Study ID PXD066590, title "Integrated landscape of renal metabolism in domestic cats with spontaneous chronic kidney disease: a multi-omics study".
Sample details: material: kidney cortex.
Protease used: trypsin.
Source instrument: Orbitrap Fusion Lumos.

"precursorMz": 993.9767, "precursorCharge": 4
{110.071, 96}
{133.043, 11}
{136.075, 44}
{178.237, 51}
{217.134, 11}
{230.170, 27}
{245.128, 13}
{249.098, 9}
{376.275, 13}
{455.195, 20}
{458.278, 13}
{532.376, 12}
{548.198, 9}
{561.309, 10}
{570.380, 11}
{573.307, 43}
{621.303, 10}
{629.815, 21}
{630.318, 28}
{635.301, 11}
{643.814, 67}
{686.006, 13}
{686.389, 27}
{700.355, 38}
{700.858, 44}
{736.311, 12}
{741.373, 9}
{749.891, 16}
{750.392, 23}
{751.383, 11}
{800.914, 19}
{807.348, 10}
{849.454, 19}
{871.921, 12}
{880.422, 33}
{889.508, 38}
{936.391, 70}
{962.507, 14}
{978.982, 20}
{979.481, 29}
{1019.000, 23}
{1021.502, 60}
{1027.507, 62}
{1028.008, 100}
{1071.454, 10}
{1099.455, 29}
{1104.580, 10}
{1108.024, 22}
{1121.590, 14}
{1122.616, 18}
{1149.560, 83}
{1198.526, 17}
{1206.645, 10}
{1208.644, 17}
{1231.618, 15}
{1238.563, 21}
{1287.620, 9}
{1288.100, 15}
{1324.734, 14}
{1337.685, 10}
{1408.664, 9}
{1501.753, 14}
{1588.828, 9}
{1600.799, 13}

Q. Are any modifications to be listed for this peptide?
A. Yes, specifically a TMT 6/10/11-plex tag on the N-terminus, carbamidomethylation on C12, carbamidomethylation on C14 and a TMT 6/10/11-plex tag on K28.

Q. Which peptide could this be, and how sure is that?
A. {"(tmt)-IDDIYGDQHLVC(cam)TC(cam)PPMEVYESPFSEEK(tmt)R": "99%"}

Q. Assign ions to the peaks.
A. 532.38 y2; 561.31 y7^2; 1208.64 y8; 1337.69 y9; 978.98 y14^2; 1027.51 y15^2; 458.28 b2; 573.31 b3; 686.39 b4; 849.45 b5; 1021.50 b7; 1149.56 b8; 643.81 b9^2; 700.36 b10^2; 749.89 b11^2; 880.42 b13^2; 1104.58 y7-NH3; 1019.00 y15-NH3^2; 635.30 b9-NH3^2; 741.37 b11-NH3^2; 871.92 b13-NH3^2; 217.13 internal-PF-CO; 245.13 internal-PF; 455.20 internal-PPME; 110.07 immonium H; 133.04 immonium C(cam); 136.08 immonium Y; 230.17 whole tag; 700.86 b10^2 M+1; 750.39 b11^2 M+1; 979.48 y14^2 M+1; 1028.01 y15^2 M+1

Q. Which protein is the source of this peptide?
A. Glycine cleavage system P protein (GLDC, A0ABI7X759), residues 988 to 1016.

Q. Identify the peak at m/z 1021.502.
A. m/z 1021.502 is b7: the first 7 residues (IDDIYGD), charge 1+.

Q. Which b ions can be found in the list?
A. b2, b3, b4, b5, b7, b8, b9, b10, b11 and b13.

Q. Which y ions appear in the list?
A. y2, y7, y8, y9, y14 and y15.